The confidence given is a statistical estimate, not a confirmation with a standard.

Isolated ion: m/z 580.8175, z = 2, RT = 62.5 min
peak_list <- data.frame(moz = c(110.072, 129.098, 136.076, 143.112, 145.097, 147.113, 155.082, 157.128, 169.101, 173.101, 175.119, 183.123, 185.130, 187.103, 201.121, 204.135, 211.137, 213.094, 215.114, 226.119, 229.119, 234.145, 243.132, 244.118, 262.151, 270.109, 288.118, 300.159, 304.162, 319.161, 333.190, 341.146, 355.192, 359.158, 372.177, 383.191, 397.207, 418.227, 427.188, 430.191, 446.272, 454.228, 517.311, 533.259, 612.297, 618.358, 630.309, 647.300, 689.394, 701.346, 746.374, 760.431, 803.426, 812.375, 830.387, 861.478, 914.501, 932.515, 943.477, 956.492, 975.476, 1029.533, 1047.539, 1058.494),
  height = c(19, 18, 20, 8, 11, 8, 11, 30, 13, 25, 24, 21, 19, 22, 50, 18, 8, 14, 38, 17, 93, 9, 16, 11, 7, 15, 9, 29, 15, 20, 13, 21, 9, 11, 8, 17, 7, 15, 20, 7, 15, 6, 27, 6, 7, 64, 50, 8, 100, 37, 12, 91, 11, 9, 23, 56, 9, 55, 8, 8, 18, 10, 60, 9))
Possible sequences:
1. IDATAATALASR, 99%
PTMs: none
Monoisotopic mass: 1159.6197 Da
Error: +0.6 ppm
Backbone bonds with an ion: 11 of 11
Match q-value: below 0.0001
Neutral mass: 1159.620 Da
Order not fixed by the main ion series: none
What each peak is:
m/z 689.394: y7
m/z 229.119: b2
m/z 760.431: y8
m/z 618.358: y6
m/z 1047.539: y11
m/z 861.478: y9
m/z 932.515: y10
m/z 201.121: a2
m/z 300.159: b3
m/z 517.311: y5
m/z 175.119: y1
m/z 185.130: int(AL)
m/z 383.191: b4-H2O
m/z 446.272: y4
m/z 270.109: int(DAT-H2O)
m/z 333.190: y3
m/z 359.158: int(DATA)
m/z 1029.533: y11-H2O
m/z 288.118: int(DAT)
m/z 914.501: y10-H2O
m/z 262.151: y2
m/z 454.228: b5-H2O

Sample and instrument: The sample is from Gallus gallus. Experimental condition: strain: specific-pathogen-free White Leghorn; material: spleen; time: 4 days post-infection. Protease for the digest: trypsin. Note that the instrument was Q Exactive.